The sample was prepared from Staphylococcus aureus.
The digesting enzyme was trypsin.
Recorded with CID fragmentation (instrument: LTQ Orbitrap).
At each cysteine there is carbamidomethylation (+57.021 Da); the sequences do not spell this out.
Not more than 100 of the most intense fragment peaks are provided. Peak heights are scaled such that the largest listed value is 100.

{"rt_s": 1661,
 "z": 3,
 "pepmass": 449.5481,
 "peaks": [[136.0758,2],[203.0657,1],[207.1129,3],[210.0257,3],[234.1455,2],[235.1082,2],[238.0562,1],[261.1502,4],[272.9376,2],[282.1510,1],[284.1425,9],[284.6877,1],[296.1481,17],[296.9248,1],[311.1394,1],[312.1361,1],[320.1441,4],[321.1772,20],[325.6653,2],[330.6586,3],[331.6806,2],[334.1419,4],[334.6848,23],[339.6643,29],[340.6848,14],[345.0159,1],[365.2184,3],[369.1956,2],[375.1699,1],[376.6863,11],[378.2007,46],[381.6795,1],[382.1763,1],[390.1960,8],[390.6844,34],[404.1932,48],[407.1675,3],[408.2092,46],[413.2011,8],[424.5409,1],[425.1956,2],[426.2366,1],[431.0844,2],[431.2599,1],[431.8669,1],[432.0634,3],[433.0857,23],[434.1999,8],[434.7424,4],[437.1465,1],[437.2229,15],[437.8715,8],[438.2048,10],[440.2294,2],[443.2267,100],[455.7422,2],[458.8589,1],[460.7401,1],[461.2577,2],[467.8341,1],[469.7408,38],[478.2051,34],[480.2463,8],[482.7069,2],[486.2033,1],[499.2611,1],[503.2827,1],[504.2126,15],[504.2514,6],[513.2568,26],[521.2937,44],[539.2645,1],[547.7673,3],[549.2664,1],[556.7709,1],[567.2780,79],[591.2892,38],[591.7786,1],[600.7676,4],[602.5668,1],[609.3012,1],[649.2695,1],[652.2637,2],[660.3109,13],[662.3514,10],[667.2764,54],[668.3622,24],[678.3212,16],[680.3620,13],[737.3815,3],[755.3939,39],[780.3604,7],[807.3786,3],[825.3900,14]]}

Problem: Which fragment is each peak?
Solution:
- 365.2184: y3
- 480.2463: y4
- 567.2780: y5
- 284.1425: y5^2
- 680.3620: y6
- 340.6848: y6^2
- 375.1699: b3
- 504.2126: b4
- 667.2764: b5
- 334.1419: b5^2
- 780.3604: b6
- 390.6844: b6^2
- 434.1999: b7^2
- 600.7676: b10^2
- 549.2664: y5-18
- 662.3514: y6-18
- 331.6806: y6-18^2
- 486.2033: b4-18
- 649.2695: b5-18
- 381.6795: b6-18^2
- 425.1956: b7-18^2
- 482.7069: b8-18^2
- 136.0758: Imm-Y

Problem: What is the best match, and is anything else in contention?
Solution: KMDEYLSDFAK
P(correct): 99%

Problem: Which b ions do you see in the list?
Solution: b3, b4, b5, b6, b7 and b10.

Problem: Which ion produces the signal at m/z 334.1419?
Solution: The m/z 334.1419 peak is b5^2, meaning the first 5 residues (KMDEY), charge 2+.

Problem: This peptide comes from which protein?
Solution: Beta-lactam-inducible penicillin-binding protein (pbp, P07944), residues 219 to 229; it is shared, with other genes numbering 7.